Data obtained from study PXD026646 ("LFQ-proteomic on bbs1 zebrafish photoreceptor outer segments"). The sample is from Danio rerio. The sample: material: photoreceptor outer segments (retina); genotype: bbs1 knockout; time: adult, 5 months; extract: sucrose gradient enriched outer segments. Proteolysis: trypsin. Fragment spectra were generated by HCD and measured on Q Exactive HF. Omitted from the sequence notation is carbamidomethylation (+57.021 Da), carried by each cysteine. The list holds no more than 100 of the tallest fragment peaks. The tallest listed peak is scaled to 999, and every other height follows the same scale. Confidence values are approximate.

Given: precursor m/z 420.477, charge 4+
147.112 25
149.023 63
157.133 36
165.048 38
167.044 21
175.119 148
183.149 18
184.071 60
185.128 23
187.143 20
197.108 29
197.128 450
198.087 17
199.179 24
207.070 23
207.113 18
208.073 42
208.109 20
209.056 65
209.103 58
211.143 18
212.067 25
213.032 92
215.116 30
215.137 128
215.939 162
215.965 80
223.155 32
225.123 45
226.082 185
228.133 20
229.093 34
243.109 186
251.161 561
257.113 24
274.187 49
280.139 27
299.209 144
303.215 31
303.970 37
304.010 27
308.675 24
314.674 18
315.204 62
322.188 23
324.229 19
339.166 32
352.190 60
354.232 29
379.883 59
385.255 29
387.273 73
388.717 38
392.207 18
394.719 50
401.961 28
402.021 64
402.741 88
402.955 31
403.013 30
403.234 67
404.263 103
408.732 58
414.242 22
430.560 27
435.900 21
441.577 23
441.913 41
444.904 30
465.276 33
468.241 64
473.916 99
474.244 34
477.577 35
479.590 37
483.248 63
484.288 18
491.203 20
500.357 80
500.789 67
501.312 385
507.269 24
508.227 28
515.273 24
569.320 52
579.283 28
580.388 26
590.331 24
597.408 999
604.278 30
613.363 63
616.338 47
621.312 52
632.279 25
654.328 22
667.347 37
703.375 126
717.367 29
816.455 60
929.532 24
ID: EINNAHAILSDPTKR
Reliability: near certain, 99%
Calculated monoisotopic mass: 1677.8798 Da
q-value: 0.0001
Source protein: DnaJ homolog subfamily C member 5 (dnajc5ab, E7FF34)
Taxon: Danio rerio
Observed mass: 1677.879 Da
Explained peaks: y1 = 175.119; a2 = 215.137; b2-18 = 225.123; y4(2+) = 251.161; internal AHA = 280.139; y2 = 303.215; y5(2+) = 308.675; internal HAI = 322.188; b3-18 = 339.166; y6(2+) = 352.190; y10(3+) = 379.883; y3 = 404.263; y7(2+) = 408.732; y12(3+) = 441.577; y8(2+) = 465.276; y13(3+) = 479.590; y4-17 = 484.288; y9(2+) = 500.789; y4 = 501.312; y10(2+) = 569.320; y5 = 616.338; y6 = 703.375; y7 = 816.455; y8 = 929.532